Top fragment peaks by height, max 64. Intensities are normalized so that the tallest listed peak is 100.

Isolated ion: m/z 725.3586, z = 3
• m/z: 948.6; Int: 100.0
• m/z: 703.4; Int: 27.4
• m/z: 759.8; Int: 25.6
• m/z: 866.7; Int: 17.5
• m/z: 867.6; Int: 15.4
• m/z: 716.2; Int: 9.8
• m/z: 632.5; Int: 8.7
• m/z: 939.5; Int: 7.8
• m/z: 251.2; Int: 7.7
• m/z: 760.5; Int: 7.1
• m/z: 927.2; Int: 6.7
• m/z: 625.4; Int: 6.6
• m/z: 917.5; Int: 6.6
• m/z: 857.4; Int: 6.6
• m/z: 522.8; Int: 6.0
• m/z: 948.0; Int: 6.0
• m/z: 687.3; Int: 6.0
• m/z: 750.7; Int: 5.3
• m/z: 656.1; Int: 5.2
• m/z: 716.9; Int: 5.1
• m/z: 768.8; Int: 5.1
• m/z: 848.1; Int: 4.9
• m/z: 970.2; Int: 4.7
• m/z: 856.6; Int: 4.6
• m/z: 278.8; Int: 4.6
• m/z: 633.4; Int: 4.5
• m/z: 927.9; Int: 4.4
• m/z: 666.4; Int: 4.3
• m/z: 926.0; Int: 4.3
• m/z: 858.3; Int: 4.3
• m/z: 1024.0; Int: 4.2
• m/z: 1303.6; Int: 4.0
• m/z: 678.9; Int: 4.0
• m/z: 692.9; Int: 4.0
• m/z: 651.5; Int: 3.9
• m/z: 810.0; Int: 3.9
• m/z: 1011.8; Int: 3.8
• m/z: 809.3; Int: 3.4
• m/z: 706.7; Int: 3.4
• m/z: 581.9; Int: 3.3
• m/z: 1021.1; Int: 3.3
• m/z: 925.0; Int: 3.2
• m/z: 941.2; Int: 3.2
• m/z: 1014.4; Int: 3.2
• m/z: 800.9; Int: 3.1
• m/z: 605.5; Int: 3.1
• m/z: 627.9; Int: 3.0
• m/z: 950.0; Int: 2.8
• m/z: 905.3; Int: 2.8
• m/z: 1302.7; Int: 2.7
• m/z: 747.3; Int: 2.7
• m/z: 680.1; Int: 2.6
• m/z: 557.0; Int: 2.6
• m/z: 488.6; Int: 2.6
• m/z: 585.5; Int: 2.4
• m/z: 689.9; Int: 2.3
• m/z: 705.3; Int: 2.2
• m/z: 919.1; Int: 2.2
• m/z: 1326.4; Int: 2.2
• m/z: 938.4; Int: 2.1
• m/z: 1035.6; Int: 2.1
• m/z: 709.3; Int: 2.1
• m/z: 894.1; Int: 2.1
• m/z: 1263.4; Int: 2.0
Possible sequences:
- DYYDVLGVSKDATDDEIKK 99%
Modifications: none
Chemical formula: C95H148N22O36
Intensity explained: 46%
Bonds covered: 8 of 18
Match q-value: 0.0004
Protein: Chaperone protein DnaJ (dnaJ, A0A2T5ILN7)
Residues: 5-23
Neutral mass: 2173.054 Da
Peak assignments:
• m/z: 948.6; Int: 100.0 (y17++)
• m/z: 703.4; Int: 27.4 (y13++)
• m/z: 759.8; Int: 25.6 (y14++)
• m/z: 866.7; Int: 17.5 (y16++)
• m/z: 867.6; Int: 15.4 (unknown)
• m/z: 716.2; Int: 9.8 (unknown)
• m/z: 632.5; Int: 8.7 (y17+++)
• m/z: 939.5; Int: 7.8 (unknown)
• m/z: 251.2; Int: 7.7 (unknown)
• m/z: 760.5; Int: 7.1 (unknown)
• m/z: 927.2; Int: 6.7 (unknown)
• m/z: 625.4; Int: 6.6 (unknown)
• m/z: 917.5; Int: 6.6 (unknown)
• m/z: 857.4; Int: 6.6 (unknown)
• m/z: 522.8; Int: 6.0 (unknown)
• m/z: 948.0; Int: 6.0 (unknown)
• m/z: 687.3; Int: 6.0 (unknown)
• m/z: 750.7; Int: 5.3 (unknown)
• m/z: 656.1; Int: 5.2 (b5+)
• m/z: 716.9; Int: 5.1 (unknown)
• m/z: 768.8; Int: 5.1 (unknown)
• m/z: 848.1; Int: 4.9 (unknown)
• m/z: 970.2; Int: 4.7 (unknown)
• m/z: 856.6; Int: 4.6 (unknown)
• m/z: 278.8; Int: 4.6 (unknown)
• m/z: 633.4; Int: 4.5 (unknown)
• m/z: 927.9; Int: 4.4 (unknown)
• m/z: 666.4; Int: 4.3 (unknown)
• m/z: 926.0; Int: 4.3 (unknown)
• m/z: 858.3; Int: 4.3 (unknown)
• m/z: 1024.0; Int: 4.2 (unknown)
• m/z: 1303.6; Int: 4.0 (unknown)
• m/z: 678.9; Int: 4.0 (unknown)
• m/z: 692.9; Int: 4.0 (unknown)
• m/z: 651.5; Int: 3.9 (unknown)
• m/z: 810.0; Int: 3.9 (unknown)
• m/z: 1011.8; Int: 3.8 (unknown)
• m/z: 809.3; Int: 3.4 (y15++)
• m/z: 706.7; Int: 3.4 (unknown)
• m/z: 581.9; Int: 3.3 (unknown)
• m/z: 1021.1; Int: 3.3 (unknown)
• m/z: 925.0; Int: 3.2 (unknown)
• m/z: 941.2; Int: 3.2 (unknown)
• m/z: 1014.4; Int: 3.2 (b18++)
• m/z: 800.9; Int: 3.1 (unknown)
• m/z: 605.5; Int: 3.1 (unknown)
• m/z: 627.9; Int: 3.0 (unknown)
• m/z: 950.0; Int: 2.8 (unknown)
• m/z: 905.3; Int: 2.8 (unknown)
• m/z: 1302.7; Int: 2.7 (unknown)
• m/z: 747.3; Int: 2.7 (y6+)
• m/z: 680.1; Int: 2.6 (unknown)
• m/z: 557.0; Int: 2.6 (b4+)
• m/z: 488.6; Int: 2.6 (unknown)
• m/z: 585.5; Int: 2.4 (unknown)
• m/z: 689.9; Int: 2.3 (unknown)
• m/z: 705.3; Int: 2.2 (unknown)
• m/z: 919.1; Int: 2.2 (unknown)
• m/z: 1326.4; Int: 2.2 (b12+)
• m/z: 938.4; Int: 2.1 (unknown)
• m/z: 1035.6; Int: 2.1 (unknown)
• m/z: 709.3; Int: 2.1 (unknown)
• m/z: 894.1; Int: 2.1 (unknown)
• m/z: 1263.4; Int: 2.0 (unknown)

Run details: The sample derives from Trichococcus patagoniensis. Sample details: strain: DSM 18806T; material: cells; treatment: growth at 30 °C; extract: French press lysate, in-gel tryptic digest; fraction: gel slice b. The proteins were cleaved with trypsin. Peptides were fragmented with CID and the spectra were recorded on LTQ Orbitrap. Low-resolution MS/MS; allow 0.5 m/z on fragment masses.